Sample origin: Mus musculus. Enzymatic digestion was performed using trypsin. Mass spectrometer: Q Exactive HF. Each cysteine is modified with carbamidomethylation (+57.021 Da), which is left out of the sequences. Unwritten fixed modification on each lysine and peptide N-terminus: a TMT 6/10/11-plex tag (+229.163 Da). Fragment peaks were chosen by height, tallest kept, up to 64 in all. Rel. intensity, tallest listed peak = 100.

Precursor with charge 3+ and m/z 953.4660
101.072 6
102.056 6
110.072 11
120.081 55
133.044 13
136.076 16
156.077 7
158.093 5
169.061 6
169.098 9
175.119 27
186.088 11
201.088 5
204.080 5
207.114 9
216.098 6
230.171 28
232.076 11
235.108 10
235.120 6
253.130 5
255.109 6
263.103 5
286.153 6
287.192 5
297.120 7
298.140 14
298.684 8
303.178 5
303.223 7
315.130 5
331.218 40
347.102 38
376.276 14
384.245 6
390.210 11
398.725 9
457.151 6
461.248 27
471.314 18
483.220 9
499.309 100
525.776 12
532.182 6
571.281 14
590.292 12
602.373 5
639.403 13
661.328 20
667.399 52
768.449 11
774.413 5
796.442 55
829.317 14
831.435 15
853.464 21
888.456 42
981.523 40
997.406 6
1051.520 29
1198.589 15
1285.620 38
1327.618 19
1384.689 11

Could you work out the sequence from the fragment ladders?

The precursor is at m/z 953.4660, its charge is 3+, and its neutral mass is 2857.376 Da.

y ions: C-terminus first, starting mass water plus a proton (19.018):
y1 175.119: +156.101 = R
y2 303.178: +128.059 = Q
y3 390.210: +87.032 = S
y4 461.248: +71.038 = A
y5 590.292: +129.044 = E
y6 661.328: +71.036 = A
y7 774.413: +113.085 = L/I
y8 831.435: +57.022 = G
y9 888.456: +57.021 = G
y10 1051.520: +163.064 = Y
y11 1198.589: +147.069 = F
y12 1285.620: +87.031 = S
y13 1384.689: +99.069 = V
MH+ minus the last y ion: 1473.69 = a gap, not read here

The b ions, taken from the N-terminus, build up from a proton (1.007):
b1 331.218: +330.211 = T with the terminal +229.16
b3 499.309: +168.091 = a mass that would fit A + P
b5 667.399: +168.090 = a mass that would fit A + P
b6 796.442: +129.043 = E
b7 853.464: +57.022 = G
b8 981.523: +128.059 = Q
b? 1327.618: +346.095 = a mass that would fit C(+57.02) + W

Given the precursor mass, the b ion at 1327.618 and the y ion at 1384.689 break bonds that are 147.08 apart: F

So far the sequence reads T{168.091}{168.090}EGQ{346.095}FVSFYGGLAEASQR, with masses in place of the unread parts. Any L could be I.

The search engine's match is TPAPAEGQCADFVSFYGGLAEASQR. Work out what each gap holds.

168.091: PA, 168.090 by calculation
168.090: PA, 168.090 by calculation
346.095: C(cam)AD, 346.095 by calculation
The whole peptide comes to 2857.354 Da, against 2857.376 measured.

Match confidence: 99%
Fragment assignments: 175.119: y1 | 303.178: y2 | 390.210: y3 | 461.248: y4 | 590.292: y5 | 661.328: y6 | 774.413: y7 | 831.435: y8 | 888.456: y9 | 1051.520: y10 | 1198.589: y11 | 1285.620: y12 | 1384.689: y13 | 331.218: b1 | 499.309: b3 | 667.399: b5 | 796.442: b6 | 853.464: b7 | 981.523: b8 | 1327.618: b11 | 158.093: y1-NH3 | 286.153: y2-NH3 | 303.223: a1 | 471.314: a3 | 639.403: a5 | 768.449: a6 | 169.098: internal PA | 186.088: internal GQ | 201.088: internal AE | 204.080: internal CA-CO | 207.114: internal SF-CO | 216.098: internal SQ | 232.076: internal CA | 235.108: internal SF | 263.103: internal DF | 297.120: internal EGQ-H2O | 298.140: internal PAE | 315.130: internal EGQ | 347.102: internal CAD | 483.220: internal PAEGQ | 101.072: imm. Q | 102.056: imm. E | 120.081: imm. F | 133.044: imm. C(cam) | 136.076: imm. Y | 230.171: whole tag